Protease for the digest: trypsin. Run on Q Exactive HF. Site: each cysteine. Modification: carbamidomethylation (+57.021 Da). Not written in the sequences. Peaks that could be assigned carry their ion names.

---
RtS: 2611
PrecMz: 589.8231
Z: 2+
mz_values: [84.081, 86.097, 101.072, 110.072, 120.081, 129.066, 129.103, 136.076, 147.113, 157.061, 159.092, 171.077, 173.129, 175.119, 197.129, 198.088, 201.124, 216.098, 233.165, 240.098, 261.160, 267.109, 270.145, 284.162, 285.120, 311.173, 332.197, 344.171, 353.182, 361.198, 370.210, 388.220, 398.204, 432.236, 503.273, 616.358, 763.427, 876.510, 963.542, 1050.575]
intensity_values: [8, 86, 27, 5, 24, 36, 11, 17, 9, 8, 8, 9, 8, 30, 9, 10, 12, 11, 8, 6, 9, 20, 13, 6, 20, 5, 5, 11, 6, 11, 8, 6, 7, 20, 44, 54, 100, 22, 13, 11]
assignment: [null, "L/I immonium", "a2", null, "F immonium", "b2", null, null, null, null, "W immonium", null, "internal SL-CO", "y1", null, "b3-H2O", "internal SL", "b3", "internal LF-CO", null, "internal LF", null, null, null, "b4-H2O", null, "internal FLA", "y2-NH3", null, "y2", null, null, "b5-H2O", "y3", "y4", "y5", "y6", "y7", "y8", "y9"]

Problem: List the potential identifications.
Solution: {"GASSLFLAAWR": 0.99}

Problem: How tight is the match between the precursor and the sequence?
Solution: From the calculated m/z, 589.8195, an error of +6.1 ppm follows.

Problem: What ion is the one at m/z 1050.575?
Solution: mz=1050.575; ion=y9; description=the last 9 residues (SSLFLAAWR), charge 1+

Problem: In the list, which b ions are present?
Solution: b2 and b3.